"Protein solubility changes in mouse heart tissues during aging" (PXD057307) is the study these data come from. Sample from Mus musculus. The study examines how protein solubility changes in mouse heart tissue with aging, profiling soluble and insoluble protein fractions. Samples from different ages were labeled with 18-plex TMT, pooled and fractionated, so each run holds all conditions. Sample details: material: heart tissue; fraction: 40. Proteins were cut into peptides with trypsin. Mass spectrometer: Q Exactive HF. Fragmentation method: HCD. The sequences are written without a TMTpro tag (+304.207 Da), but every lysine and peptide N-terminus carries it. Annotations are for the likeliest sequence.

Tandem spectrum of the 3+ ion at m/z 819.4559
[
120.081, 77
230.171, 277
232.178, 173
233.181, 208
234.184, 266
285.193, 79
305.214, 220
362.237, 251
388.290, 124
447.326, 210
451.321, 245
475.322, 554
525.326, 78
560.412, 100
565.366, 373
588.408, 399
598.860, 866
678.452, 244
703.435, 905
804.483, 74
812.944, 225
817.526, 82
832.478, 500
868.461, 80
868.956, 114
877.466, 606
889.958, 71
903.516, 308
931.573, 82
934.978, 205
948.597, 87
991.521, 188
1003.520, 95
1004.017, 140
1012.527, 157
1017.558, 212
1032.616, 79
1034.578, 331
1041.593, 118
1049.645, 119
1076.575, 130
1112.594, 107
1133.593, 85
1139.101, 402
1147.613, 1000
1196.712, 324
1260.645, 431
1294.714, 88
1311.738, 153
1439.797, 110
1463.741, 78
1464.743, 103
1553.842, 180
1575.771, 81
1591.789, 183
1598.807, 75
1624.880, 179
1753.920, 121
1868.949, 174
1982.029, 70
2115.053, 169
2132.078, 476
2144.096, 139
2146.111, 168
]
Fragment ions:
  451.321 y1+ +K
  565.366 y2+ +N
  678.452 y3+ +I
  948.597 y5+ +NR
  1049.645 y6+ +T
  525.326 y6++
  1196.712 y7+ +F
  598.860 y7++
  1311.738 y8+ +D
  1439.797 y9+ +Q
  1553.842 y10+ +N
  1624.880 y11+ +A
  812.944 y11++
  1753.920 y12+ +E
  877.466 y12++
  1868.949 y13+ +D
  934.978 y13++
  1982.029 y14+ +I
  991.521 y14++
  362.237 b1+ +G
  475.322 b2+ +L
  588.408 b3+ +I
  703.435 b4+ +D
  832.478 b5+ +E
  903.516 b6+ +A
  1017.558 b7+ +N
  1260.645 b9+ +QD
  889.958 b13++
  1003.520 b15++ +IN
  817.526 y4-NH3+
  931.573 y5-NH3+
  1032.616 y6-NH3+
  1294.714 y8-NH3+
  868.461 y12-H2O++
  868.956 y12-NH3++
  447.326 a2+
  560.412 a3+
  804.483 a5+
  120.081 immonium F
  305.214 cleaved tag
  1004.017 b15++ iso1
Top hit: GLIDEANQDFTNRINK (99%)
PTMs: only the fixed ones | Error: +5.8 ppm | Backbone bonds with an ion: 14 of 15 | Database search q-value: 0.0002 | Source protein: Fibrinogen alpha chain (Fga, E9PV24) | Location: 73-88 | Residues whose order the peaks leave open: N12-R13